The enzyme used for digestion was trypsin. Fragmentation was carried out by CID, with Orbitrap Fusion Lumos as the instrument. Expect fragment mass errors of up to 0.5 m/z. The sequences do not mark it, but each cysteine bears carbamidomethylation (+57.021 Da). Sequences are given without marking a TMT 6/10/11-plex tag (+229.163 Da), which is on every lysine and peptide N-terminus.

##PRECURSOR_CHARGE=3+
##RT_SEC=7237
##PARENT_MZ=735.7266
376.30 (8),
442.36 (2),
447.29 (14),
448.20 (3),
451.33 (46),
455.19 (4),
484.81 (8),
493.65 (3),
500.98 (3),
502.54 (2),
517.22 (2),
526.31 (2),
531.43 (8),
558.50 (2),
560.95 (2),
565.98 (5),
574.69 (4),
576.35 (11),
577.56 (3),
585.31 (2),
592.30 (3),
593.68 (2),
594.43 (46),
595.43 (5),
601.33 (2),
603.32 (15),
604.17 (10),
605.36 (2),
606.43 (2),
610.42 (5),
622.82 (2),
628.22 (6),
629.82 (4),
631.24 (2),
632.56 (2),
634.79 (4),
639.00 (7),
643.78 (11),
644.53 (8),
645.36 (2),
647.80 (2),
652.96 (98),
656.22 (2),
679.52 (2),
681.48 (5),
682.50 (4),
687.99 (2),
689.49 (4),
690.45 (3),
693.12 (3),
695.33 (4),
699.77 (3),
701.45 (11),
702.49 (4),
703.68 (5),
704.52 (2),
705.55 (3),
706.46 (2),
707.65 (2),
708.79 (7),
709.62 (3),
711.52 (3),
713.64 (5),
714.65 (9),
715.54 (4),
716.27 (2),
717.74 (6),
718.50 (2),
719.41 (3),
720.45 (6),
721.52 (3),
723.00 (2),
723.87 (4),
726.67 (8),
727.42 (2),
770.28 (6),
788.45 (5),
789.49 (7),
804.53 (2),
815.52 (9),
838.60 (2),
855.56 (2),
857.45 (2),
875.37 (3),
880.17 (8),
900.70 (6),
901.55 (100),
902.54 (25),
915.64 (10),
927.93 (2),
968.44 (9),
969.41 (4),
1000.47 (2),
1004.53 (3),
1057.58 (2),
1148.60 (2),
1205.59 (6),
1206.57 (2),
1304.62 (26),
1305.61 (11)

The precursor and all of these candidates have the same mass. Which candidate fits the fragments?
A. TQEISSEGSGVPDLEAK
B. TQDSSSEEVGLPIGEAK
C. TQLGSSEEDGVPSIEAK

Choice A (TQEISSEGSGVPDLEAK). Count of matched b and y ions: 19 for A, 4 for B and 8 for C.

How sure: near certain
Peak identities: 376.30: y1, 447.29: y2, 448.20: y2+i, 451.33: y6²⁺, 531.43: b8²⁺, 576.35: y3, 594.43: b10-H2O²⁺, 601.33: y10²⁺, 603.32: b10²⁺, 643.78: b11-H2O²⁺, 652.96: b11²⁺, 689.49: y4, 701.45: b4, 702.49: b4+i, 788.45: b5, 804.53: y5, 815.52: b14²⁺, 880.17: b15²⁺, 901.55: y6, 902.54: y6+i, 915.64: b16²⁺, 1004.53: b7, 1057.58: y8, 1148.60: b9, 1205.59: b10, 1206.57: b10+i, 1304.62: b11, 1305.61: b11+i